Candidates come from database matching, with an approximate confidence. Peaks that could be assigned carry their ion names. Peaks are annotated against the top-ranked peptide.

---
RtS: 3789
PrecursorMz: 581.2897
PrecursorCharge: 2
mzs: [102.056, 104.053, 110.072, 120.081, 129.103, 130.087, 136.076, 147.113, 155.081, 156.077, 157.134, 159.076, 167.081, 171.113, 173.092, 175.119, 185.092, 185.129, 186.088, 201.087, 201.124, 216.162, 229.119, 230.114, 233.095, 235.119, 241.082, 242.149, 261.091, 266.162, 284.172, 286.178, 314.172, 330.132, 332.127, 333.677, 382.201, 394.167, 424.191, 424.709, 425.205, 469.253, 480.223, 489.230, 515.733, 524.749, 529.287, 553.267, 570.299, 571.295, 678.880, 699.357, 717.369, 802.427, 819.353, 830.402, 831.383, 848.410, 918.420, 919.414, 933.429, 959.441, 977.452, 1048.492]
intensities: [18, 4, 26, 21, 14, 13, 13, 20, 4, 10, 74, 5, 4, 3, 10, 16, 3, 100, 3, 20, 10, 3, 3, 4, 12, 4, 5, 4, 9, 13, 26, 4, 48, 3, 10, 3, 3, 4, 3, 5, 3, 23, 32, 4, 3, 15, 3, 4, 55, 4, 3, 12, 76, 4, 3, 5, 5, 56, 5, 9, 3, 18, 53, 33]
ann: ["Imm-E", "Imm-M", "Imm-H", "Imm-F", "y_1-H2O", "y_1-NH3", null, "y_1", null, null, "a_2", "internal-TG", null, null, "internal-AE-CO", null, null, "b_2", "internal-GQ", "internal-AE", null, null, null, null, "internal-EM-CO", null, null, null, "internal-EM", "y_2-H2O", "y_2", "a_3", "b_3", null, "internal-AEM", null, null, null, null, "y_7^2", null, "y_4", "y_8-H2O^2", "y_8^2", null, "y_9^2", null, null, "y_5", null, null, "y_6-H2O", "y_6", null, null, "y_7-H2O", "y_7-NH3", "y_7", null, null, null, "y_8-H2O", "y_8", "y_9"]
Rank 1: LAEMFTGQHK
Confidence: near certain, 99%
Chemical formula: C51H80N14O15S; Error: +0.0 ppm; Share of listed intensity explained: 85%; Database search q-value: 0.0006; From protein: Potassium channel tetramerization domain containing 14 (KCTD14, A0A3Q2U9M6); Species: Gallus gallus; Measured neutral mass: 1160.565 Da

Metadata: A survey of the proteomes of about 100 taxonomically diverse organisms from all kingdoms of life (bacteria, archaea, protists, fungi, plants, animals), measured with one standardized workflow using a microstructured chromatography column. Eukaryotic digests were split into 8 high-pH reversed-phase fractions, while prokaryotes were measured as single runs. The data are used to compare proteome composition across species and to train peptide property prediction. The peptides result from digestion with trypsin. The instrument was Q Exactive, and the fragmentation method was HCD.